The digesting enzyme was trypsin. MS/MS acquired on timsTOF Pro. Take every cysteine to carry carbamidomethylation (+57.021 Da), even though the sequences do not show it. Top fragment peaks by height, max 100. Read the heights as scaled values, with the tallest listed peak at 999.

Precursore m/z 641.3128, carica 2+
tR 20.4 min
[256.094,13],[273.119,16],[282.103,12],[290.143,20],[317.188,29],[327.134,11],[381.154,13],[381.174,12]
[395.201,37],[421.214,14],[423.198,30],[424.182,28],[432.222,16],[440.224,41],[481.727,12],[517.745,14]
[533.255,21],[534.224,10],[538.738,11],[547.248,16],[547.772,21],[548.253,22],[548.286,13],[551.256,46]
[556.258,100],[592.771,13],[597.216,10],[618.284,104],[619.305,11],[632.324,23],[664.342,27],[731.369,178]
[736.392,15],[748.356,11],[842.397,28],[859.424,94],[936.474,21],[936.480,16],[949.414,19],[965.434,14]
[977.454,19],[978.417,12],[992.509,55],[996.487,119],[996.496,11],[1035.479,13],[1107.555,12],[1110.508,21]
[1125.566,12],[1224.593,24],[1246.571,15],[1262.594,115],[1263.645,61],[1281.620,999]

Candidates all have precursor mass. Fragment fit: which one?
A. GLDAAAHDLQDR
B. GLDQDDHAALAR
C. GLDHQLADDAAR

Which one? C, GLDHQLADDAAR.

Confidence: confident, 99%
Peaks accounted for:
381.154: internal DHQ
395.201: a4
421.214: y8-H2O²⁺
423.198: b4
432.222: y4
547.248: y5
551.256: b5
556.258: y10²⁺
618.284: y6
664.342: b6
731.369: y7
842.397: y8-NH3
859.424: y8
965.434: b9
996.487: y9
1224.593: y11
1281.620: precursor